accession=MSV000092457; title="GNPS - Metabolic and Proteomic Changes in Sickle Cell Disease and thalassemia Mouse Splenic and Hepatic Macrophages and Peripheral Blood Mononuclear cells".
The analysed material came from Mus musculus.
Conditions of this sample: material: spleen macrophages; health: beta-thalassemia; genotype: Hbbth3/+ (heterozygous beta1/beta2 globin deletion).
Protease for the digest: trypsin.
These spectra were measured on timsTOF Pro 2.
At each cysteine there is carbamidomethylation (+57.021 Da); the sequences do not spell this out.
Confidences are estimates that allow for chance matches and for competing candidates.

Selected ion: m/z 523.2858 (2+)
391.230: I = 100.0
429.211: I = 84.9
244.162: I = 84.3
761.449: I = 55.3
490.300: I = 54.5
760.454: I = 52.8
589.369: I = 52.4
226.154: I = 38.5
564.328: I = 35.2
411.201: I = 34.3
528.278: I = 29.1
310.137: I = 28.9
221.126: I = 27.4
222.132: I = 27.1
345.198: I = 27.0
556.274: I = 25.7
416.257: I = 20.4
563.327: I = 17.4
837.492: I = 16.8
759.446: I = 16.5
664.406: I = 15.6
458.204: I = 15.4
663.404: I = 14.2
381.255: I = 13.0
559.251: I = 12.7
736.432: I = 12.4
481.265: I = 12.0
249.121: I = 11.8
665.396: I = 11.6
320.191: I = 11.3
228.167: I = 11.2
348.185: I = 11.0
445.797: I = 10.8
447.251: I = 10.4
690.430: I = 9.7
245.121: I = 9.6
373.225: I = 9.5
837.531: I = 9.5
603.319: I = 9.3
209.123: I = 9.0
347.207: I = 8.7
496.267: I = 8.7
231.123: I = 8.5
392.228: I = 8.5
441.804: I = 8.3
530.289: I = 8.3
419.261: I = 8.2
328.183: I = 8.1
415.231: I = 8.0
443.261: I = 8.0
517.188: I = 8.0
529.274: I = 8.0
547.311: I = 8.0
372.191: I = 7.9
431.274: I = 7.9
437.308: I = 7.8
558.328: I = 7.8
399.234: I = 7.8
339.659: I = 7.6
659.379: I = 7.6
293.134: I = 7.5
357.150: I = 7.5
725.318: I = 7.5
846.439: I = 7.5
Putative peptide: [-17.0265]-QPTFVVFPK (very high)
Molecular formula: C53H76N10O12
Calculated mass: 1044.5644 Da
Mass error: -7.0 ppm
Measured neutral mass: 1044.557 Da
Peaks accounted for:
226.154 y2-18
244.162 y2
310.137 b3
391.230 y3
443.261 int VVFP
490.300 y4
528.278 a5
556.274 b5
589.369 y5
736.432 y6
837.492 y7